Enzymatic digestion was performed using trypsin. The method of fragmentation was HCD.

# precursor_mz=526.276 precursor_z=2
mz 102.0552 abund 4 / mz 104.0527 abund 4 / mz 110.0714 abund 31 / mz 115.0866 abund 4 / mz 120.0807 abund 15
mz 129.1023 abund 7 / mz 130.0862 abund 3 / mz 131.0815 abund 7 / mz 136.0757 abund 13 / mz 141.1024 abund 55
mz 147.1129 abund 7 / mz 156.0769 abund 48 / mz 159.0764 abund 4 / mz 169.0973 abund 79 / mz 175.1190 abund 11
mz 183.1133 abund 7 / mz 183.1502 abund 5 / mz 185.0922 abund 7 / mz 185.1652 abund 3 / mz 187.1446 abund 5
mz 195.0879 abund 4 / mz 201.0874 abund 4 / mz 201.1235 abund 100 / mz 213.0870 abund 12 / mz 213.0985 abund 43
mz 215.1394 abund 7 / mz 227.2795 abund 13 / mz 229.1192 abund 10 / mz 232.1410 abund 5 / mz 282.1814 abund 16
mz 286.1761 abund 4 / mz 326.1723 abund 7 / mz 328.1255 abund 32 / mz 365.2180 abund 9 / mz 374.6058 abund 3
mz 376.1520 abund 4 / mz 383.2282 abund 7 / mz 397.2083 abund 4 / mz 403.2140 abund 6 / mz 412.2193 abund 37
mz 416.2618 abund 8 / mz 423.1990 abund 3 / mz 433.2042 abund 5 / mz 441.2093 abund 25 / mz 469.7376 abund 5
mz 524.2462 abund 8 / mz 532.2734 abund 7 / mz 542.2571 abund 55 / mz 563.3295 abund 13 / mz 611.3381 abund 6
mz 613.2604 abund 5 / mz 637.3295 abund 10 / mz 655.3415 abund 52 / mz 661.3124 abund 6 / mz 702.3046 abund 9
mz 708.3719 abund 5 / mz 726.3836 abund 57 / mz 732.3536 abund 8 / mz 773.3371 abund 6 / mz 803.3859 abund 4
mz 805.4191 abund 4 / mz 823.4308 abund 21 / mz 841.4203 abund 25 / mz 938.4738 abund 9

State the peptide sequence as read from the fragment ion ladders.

The precursor, m/z 526.276 with charge state 2+, has neutral mass 1050.537 Da.

y ladder as read from the C-terminus, with water plus a proton (19.018) as the base:
y1 156.0769: +137.0591 = H
y2 213.0985: +57.0216 = G
y3 328.1255: +115.0270 = D
y4 441.2093: +113.0838 = L/I
y5 542.2571: +101.0478 = T
y6 655.3415: +113.0844 = L/I
y7 726.3836: +71.0421 = A
y8 823.4308: +97.0472 = P
Last y ion to MH+: 228.11 = a gap, perhaps D + L/I, or E + V

b series, N-terminal end first, starting from the mass of a proton (1.007):
b2 229.1192: +228.1119 = a gap, perhaps D + L/I, or E + V, or M + P
b3 326.1723: +97.0531 = P
b4 397.2083: +71.0360 = A
b6 611.3381: +214.1298 = a gap, perhaps L/I + T

These singly charged ions give only part of the sequence: [228.1119 Da]PALTLDGH. Leu and Ile weigh the same, so both are written L.

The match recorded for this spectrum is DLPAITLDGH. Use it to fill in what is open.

The gap of 228.1119 is DL, calculated 228.111.
Calculated mass 1050.535 Da; observed 1050.537 Da.

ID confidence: confident, 99%
Fragment ions:
- 156.0769: y1 +H
- 213.0985: y2 +G
- 328.1255: y3 +D
- 441.2093: y4 +L
- 542.2571: y5 +T
- 655.3415: y6 +I
- 726.3836: y7 +A
- 823.4308: y8 +P
- 412.2193: y8^2
- 229.1192: b2 +DL
- 326.1723: b3 +P
- 397.2083: b4 +A
- 611.3381: b6 +IT
- 195.0879: y2-18
- 423.1990: y4-18
- 524.2462: y5-18
- 637.3295: y6-18
- 708.3719: y7-18
- 805.4191: y8-18
- 403.2140: y8-18^2
- 201.1235: a2
- 141.1024: int(PA-28)
- 169.0973: int(PA)
- 187.1446: int(IT-28)
- 215.1394: int(IT)
- 282.1814: int(LPA)
- 286.1761: int(AIT)
- 383.2282: int(PAIT)
- 110.0714: imm. H